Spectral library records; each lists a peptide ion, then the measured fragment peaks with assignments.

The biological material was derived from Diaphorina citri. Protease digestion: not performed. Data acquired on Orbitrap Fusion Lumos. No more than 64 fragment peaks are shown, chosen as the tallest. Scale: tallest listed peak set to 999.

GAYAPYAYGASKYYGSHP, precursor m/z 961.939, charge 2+
110.071	280	immonium H
126.055	163	?
129.102	290	?
136.075	999	immonium Y
138.056	81	?
144.067	72	?
169.099	77	internal-AP
186.076	133	?
204.086	190	?
233.129	227	?
235.119	506	y2-H2O
247.110	101	?
253.132	79	y2
261.122	268	?
288.145	395	?
292.128	936	b3
306.160	78	?
318.098	109	?
332.159	330	?
335.176	74	a4
344.181	378	?
363.165	183	b4
389.184	64	?
453.169	110	?
460.226	90	b5
467.232	74	?
481.160	70	?
495.229	72	internal-YAPY
507.249	87	?
560.256	88	y5
572.216	84	?
590.235	92	?
595.296	66	a6
600.209	136	?
618.215	260	?
619.228	75	?
623.292	94	b6
650.808	73	y12++
694.324	105	b7
709.331	140	?
723.322	180	y6
732.339	122	y13++
780.856	337	y14++
816.390	71	y15++
823.386	65	?
824.331	139	?
851.417	80	y7
923.460	83	?
938.453	68	y8
943.375	543	?
951.426	141	?
1066.495	259	y10
1067.511	113	?
1114.495	143	?
1185.555	82	?
1186.544	85	?
1229.565	211	y11
1230.585	81	?
1300.592	129	y12
1417.667	68	?
1445.630	137	y13-H2O
1446.678	91	?
1463.676	110	y13
1560.713	246	y14
Confidence in the match: almost certain, 99%

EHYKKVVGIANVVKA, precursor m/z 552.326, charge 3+
102.055	58	a1
110.071	308	immonium H
120.081	95	?
129.102	999	?
136.076	145	immonium Y
150.055	136	?
151.039	53	?
152.070	40	?
156.076	72	?
159.076	136	?
187.071	51	?
192.065	733	?
193.072	378	?
194.079	146	?
198.992	106	?
201.123	108	y2-NH3
218.150	261	y2
228.170	78	?
233.166	62	?
249.098	161	b2-H2O
267.108	174	b2
312.085	99	?
325.093	40	?
326.098	64	?
343.101	94	?
384.127	43	?
384.216	80	b6-H2O++
385.137	48	?
412.158	41	b3-H2O
419.750	65	?
430.169	41	b3
433.746	97	b7-H2O++
439.191	98	?
476.129	64	?
489.583	95	?
489.919	116	?
493.148	53	?
496.275	64	?
509.645	53	?
518.801	56	b9-H2O++
524.279	44	?
543.769	41	?
544.303	69	?
546.325	226	precursor-H2O+++
554.323	59	b10-H2O++
594.300	62	?
601.372	105	y6
611.339	125	b11-H2O++
620.346	150	b11++
646.876	51	?
650.360	46	?
655.883	71	?
660.875	94	b12-H2O++
661.379	105	b12-H2O++ isotope
669.879	146	b12++
685.343	84	?
694.936	65	y13++
710.412	61	b13-H2O++
719.409	52	b13++
733.874	101	?
745.358	48	?
757.366	98	?
771.473	155	y8
844.468	108	?
Confidence in the match: almost certain, 99%

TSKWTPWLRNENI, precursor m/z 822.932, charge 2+
110.072	54	?
120.081	44	?
126.055	61	?
129.103	969	?
130.065	30	?
136.076	47	?
138.055	38	?
144.066	34	?
147.077	33	?
159.092	76	immonium W
161.092	40	a2
185.129	50	?
186.076	51	?
189.087	40	b2
198.124	32	internal-SK-H2O
201.124	28	?
204.087	50	?
216.135	164	internal-SK
226.120	32	?
229.118	28	y2-NH3
244.213	51	?
255.146	55	?
270.161	28	?
284.140	26	internal-PW
288.135	27	internal-WT
299.172	62	b3-H2O
315.183	24	internal-KW
317.182	137	b3
349.018	60	?
356.194	72	?
400.220	40	?
416.233	38	internal-KWT
418.229	42	?
475.264	69	a4
485.252	113	b4-H2O
503.262	257	b4
521.277	28	y8++
576.316	36	a5
586.300	71	b5-H2O
604.311	153	b5
645.332	88	y5
728.886	55	y11++
749.396	27	?
757.880	41	?
758.409	66	y6
780.488	35	?
796.417	39	internal-PWLRNE
813.489	34	?
813.980	47	?
814.417	39	precursor-NH3++
910.464	30	?
911.442	46	?
928.466	81	?
944.503	45	y7
1012.485	26	?
1024.529	57	y8-NH3
1041.551	999	y8
1098.571	82	?
1124.583	24	y9-H2O
1125.593	30	y9-H2O isotope
1142.599	410	y9
1198.572	31	?
1215.592	31	?
1328.679	313	y10
Confidence in the match: almost certain, 99%